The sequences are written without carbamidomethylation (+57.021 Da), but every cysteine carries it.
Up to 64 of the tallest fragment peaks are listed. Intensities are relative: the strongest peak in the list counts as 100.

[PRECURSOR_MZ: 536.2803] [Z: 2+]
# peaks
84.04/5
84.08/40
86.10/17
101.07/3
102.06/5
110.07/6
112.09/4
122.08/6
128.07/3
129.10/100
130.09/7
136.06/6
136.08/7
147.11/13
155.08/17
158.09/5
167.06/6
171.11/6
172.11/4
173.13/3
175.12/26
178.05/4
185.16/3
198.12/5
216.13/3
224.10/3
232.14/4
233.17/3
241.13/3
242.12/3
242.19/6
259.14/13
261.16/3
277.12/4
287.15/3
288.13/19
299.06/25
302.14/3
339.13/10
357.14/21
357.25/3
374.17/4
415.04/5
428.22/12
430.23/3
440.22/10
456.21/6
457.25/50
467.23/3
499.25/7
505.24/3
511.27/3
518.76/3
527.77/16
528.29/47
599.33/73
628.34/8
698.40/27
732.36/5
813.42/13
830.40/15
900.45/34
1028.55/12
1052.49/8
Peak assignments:
mz,ion
175.12,y1
232.14,y2
457.25,y4
528.29,y5
599.33,y6
698.40,y7
813.42,y8
900.45,y9
172.11,b1
259.14,b2
374.17,b3
158.09,y1-NH3
440.22,y4-NH3
511.27,y5-NH3
241.13,b2-H2O
242.12,b2-NH3
357.14,b3-NH3
456.21,b4-NH3
527.77,prec-NH3++
171.11,internal-VA
302.14,internal-SDV
84.04,imm. Q-NH3
84.08,imm. K-NH3
101.07,imm. Q
112.09,imm. R-NH3
Possible identities:
* (+43.01)-KSDVAAPQGR (0.90)
Chemical formula: C43H74N16O16; Precursor error: -0.8 ppm; Intensity explained: 53%; Bonds covered: 8 of 9; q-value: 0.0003; Source protein: Dihydrolipoyllysine-residue acetyltransferase component of pyruvate dehydrogenase complex, mitochondrial (LAT1, P12695); Residues: 164-173; Protein's organism: Saccharomyces cerevisiae; Order not fixed by the main ion series: P7-Q8

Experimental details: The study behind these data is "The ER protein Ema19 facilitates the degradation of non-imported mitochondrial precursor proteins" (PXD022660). Organisms in this study: Chlamydomonas reinhardtii and Saccharomyces cerevisiae. Conditions of this sample: material: cell lysate; medium: full medium with 2% glucose; extract: GFP-Trap co-immunoprecipitation, on-bead tryptic digest. Cleaved with trypsin. The spectra were recorded on Q Exactive HF. Where isotope peaks gave a fragment's charge, it was converted to its singly charged m/z.